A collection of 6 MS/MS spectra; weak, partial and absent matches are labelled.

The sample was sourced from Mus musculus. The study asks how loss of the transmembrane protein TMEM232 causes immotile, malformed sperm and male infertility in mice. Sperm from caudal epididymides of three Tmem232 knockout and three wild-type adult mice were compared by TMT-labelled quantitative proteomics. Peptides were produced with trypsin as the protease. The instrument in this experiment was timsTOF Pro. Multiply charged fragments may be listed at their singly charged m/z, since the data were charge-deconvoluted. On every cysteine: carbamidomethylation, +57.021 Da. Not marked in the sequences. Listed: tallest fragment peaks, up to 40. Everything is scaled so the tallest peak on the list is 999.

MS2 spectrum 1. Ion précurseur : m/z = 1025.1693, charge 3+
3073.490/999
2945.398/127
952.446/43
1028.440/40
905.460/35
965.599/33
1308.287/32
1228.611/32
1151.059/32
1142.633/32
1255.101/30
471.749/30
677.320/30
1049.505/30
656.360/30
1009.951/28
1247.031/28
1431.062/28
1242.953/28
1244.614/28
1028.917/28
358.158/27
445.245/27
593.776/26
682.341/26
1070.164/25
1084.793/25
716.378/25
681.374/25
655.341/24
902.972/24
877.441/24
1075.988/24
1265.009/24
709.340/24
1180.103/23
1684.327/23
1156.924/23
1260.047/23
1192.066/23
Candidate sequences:
1. KHEFLTSVLDALSTDMVHAVSDPSSSSGR	90%
Protein: SPARC-related modular calcium-binding protein 2 (Smoc2, Q8CD91) | Location: 309-337 | Organism: Mus musculus
Peak assignments:
ion	m/z
b8²⁺	471.749
y12²⁺	593.776
y7	677.320
y19²⁺	952.446
y20²⁺	1009.951
y28	2945.398
p	3073.490

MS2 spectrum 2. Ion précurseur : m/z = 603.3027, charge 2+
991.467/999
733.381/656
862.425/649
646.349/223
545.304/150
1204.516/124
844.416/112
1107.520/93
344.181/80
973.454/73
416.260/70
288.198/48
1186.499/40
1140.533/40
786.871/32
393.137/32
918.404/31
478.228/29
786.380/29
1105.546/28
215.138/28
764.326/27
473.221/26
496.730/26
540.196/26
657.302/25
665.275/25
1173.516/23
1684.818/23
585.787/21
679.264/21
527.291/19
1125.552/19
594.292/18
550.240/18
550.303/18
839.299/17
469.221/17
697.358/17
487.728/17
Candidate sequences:
1. TLEESTEQIR	99%
Protein: Tektin-1 (Tekt1, Q9DAJ2) | Location: 153-162 | Organism: Mus musculus
Peak assignments:
ion	m/z
b2	215.138
y2	288.198
b3	344.181
y3	416.260
b4	473.221
y8-NH3²⁺	487.728
y4-H2O	527.291
y4	545.304
p-H2O²⁺	594.292
y5	646.349
y6	733.381
y7-H2O	844.416
y7	862.425
b8	918.404
y8-H2O	973.454
y8	991.467

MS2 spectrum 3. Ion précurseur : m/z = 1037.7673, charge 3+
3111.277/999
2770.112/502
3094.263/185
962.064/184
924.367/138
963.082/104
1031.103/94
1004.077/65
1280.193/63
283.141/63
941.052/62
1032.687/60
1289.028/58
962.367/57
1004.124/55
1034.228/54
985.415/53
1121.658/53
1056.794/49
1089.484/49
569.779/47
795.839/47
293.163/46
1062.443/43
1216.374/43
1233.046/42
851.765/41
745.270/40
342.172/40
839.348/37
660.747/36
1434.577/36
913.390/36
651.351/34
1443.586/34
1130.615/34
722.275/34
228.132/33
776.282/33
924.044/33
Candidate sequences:
1. NLNPVCGDDGQTYSNPCM(ox)LCHENLMR	40%
2. NLNPVCGDDGQTYSNPCMLCHENLM(ox)R	20%
3. something unlisted	40%
Same sequence; the site is what is uncertain.
Peak assignments, taking the likeliest candidate:
ion	m/z
b2	228.132
b3	342.172
y12²⁺	795.839
y13²⁺	839.348
y23³⁺	924.044
b9	985.415
b13	1434.577
y23	2770.112
p	3111.277

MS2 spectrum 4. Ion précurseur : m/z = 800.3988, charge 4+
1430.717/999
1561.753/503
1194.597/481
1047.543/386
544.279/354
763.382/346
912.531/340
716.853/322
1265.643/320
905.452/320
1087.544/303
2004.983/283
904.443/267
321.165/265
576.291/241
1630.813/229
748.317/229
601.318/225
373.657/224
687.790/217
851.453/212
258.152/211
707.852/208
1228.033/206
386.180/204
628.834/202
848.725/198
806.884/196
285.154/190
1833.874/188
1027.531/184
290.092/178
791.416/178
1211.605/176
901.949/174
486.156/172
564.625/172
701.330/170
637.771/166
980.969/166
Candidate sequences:
1. LLGIHCHNAALTEMCLVAFGNLAELESSK	90%
Peak assignments:
ion	m/z
GNL internal	285.154
b10²⁺	544.279
y7	763.382
y10	1047.543
b10	1087.544
y11	1194.597
y12	1265.643
b13	1430.717
b14	1561.753
b18	2004.983

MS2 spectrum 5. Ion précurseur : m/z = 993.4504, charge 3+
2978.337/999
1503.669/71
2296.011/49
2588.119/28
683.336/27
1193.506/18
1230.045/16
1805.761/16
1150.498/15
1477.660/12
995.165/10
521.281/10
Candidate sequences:
1. YKVEYPVMYSTDPENGHMFNCIQR	60%
2. something unlisted	40%
Peak assignments:
ion	m/z
b5	683.336
b20-NH3²⁺	1193.506
y20²⁺	1230.045
y15	1805.761
y19	2296.011
y21	2588.119
p	2978.337

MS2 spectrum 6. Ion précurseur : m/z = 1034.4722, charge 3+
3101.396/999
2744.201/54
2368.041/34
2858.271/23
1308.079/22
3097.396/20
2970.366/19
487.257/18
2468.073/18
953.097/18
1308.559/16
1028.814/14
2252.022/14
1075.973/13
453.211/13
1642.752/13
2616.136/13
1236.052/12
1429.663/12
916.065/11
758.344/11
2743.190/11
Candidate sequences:
1. MLLEFTDTSYEEKRYICGEAPDYDR	90%
Protein: Glutathione S-transferase Mu 5 (Gstm5, P48774) | Location: 22-46 | Organism: Mus musculus
Peak assignments:
ion	m/z
y3	453.211
b4	487.257
y23³⁺	953.097
y17²⁺	1075.973
y21²⁺	1308.079
y13	1642.752
y18	2252.022
y20	2468.073
y22	2744.201
y24	2970.366
p	3101.396